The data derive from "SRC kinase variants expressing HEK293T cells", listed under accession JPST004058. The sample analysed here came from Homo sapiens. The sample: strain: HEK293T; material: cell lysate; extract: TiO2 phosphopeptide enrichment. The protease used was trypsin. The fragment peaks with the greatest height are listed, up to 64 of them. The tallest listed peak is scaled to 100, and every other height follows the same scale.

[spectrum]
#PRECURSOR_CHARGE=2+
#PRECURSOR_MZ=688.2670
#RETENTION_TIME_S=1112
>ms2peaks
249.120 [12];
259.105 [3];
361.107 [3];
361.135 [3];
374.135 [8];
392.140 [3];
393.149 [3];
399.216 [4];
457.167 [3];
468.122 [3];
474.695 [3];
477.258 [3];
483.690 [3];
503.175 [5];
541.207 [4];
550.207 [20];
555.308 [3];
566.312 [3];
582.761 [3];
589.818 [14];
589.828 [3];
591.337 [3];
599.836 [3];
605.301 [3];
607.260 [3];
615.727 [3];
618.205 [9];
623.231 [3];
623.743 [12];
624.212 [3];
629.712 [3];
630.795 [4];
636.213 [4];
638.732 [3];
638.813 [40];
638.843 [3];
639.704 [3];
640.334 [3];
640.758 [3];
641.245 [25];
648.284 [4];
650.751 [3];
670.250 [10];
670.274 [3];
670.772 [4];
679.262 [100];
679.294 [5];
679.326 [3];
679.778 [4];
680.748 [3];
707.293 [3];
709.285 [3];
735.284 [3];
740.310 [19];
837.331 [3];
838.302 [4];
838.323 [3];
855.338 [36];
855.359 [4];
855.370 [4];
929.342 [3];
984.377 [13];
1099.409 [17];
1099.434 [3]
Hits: {"EFDEDVY[+79.9663]NHK": "high"}
Modifications: phosphorylation on Y7
Molecular formula: C57H79N14O24P
Precursor mass error: +4.7 ppm
Matched intensity: 62%
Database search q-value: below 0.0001
Protein match: Elongator complex protein 4 (ELP4, Q96EB1)
Neutral mass: 1374.519 Da
Order not fixed by the main ion series: Y7-K10
Peak assignments: 249.120 = a2; 259.105 = b2-H2O; 374.135 = b3-H2O; 392.140 = b3; 483.690 = y7-H2O++; 503.175 = b4-H2O; 541.207 = y8-H2O++; 550.207 = y8++; 618.205 = b5-H2O; 623.231 = y4-H2O; 623.743 = y9++; 624.212 = y4-NH3; 636.213 = b5; 641.245 = y4; 679.262 = prec-H2O++; 735.284 = b6; 740.310 = y5; 837.331 = y6-H2O; 838.323 = y6-NH3; 855.338 = y6; 984.377 = y7; 1099.409 = y8